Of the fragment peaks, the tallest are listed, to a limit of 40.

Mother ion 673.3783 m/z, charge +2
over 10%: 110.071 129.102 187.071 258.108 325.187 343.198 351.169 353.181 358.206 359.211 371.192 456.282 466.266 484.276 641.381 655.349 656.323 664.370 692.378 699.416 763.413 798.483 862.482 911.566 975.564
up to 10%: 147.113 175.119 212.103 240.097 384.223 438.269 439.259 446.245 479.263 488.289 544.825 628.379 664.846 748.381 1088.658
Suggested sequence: EGALIVANVKGM(ox)K
Certainty: confident
Competing matches: nothing close
PTMs: oxidation on M12
Precursor error: -1.1 ppm
Bonds covered: 9 of 12
Protein's organism: Akkermansia muciniphila
Measured neutral mass: 1344.742 Da
Fragment assignments: 129.10 (y1-18), 147.11 (y1), 187.07 (b2), 240.10 (b3-18), 258.11 (b3), 343.20 (a4), 351.17 (y3), 353.18 (b4-18), 371.19 (b4), 384.22 (internal VANV), 456.28 (a5), 466.27 (b5-18), 479.26 (y4), 484.28 (b5), 488.29 (y9^2+), 544.83 (y10^2+), 628.38 (y6-64), 641.38 (precursor-64^2+), 664.37 (precursor-18^2+), 692.38 (y6), 699.42 (y7-64), 763.41 (y7), 798.48 (y8-64), 862.48 (y8), 911.57 (y9-64), 975.56 (y9), 1088.66 (y10)

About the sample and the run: Species: Akkermansia muciniphila ATCC BAA-835. Sample conditions: strain: MucT (ATCC BAA-835); material: cells; medium: basal medium; treatment: vehicle control; time: 21 h. The peptides come from proteins digested with trypsin. Mass spectrometer: Orbitrap Exploris 480. Fragmentation method: HCD.